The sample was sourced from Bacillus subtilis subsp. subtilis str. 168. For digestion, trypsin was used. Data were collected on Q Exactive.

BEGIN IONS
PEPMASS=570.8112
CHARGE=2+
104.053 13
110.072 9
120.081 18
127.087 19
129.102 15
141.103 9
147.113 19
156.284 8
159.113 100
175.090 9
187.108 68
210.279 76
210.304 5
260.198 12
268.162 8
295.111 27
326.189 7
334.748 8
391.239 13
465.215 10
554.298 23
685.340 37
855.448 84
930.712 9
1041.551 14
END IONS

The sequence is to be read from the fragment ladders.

Precursor record: m/z 570.8112 | charge 2+ | neutral mass 1139.608 Da.

y ions, from the C-terminus, starting at water plus a proton (19.018):
y1 147.113: +128.095 = K
y2 260.198: +113.085 = L/I
y3 391.239: +131.041 = M
y4 554.298: +163.059 = Y
y5 685.340: +131.042 = M
y7 855.448: +170.108 = possibly A + V, or G + L/I (order not shown)
y9 1041.551: +186.103 = possibly S + V (order not shown)
The gap from the last y ion to the whole peptide (MH+) is 99.06, which corresponds to V

From these steps alone: V[186.103][170.108]MYMLK. Read L as L or I.

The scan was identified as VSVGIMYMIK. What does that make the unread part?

SV accounts for the 186.103 gap (calc. 186.100).
GI accounts for the 170.108 gap (calc. 170.106).
The peptide's calculated mass is 1139.608 Da.

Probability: 99%
Fragment ions: 147.113 is y1+; 260.198 is y2+; 391.239 is y3+; 554.298 is y4+; 685.340 is y5+; 855.448 is y7+; 1041.551 is y9+; 187.108 is b2+; 129.102 is y1-H2O+; 268.162 is b3-H2O+; 159.113 is a2+; 295.111 is MY internal; 465.215 is GIMY internal; 104.053 is Imm-M